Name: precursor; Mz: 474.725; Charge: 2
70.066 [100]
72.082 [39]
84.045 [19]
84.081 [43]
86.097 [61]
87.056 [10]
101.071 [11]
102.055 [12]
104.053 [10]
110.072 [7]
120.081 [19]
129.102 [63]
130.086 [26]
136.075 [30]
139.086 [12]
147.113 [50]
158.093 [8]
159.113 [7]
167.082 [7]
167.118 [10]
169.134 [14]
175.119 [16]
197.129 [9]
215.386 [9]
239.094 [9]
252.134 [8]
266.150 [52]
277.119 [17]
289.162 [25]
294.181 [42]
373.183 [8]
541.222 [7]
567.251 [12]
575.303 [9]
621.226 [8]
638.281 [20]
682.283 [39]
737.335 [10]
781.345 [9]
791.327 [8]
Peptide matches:
1. NPVNDDFK - 0.98
Modified residues: none | Share of listed intensity explained: 49% | Backbone bonds with an ion: 4 of 7 | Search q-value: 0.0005 | Observed mass: 947.435 Da | Residues whose order the peaks leave open: N1-P2, N4-D6
Annotation: y1 147.11; y2 294.18; y5 638.28; y6 737.34; y1-H2O 129.10; y1-NH3 130.09; a1 87.06; internal PVNDD 541.22; Imm-P 70.07; Imm-V 72.08; Imm-K-NH3 84.08; Imm-F 120.08

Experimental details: The peptides result from digestion with trypsin. Recorded with HCD fragmentation (instrument: Q Exactive HF).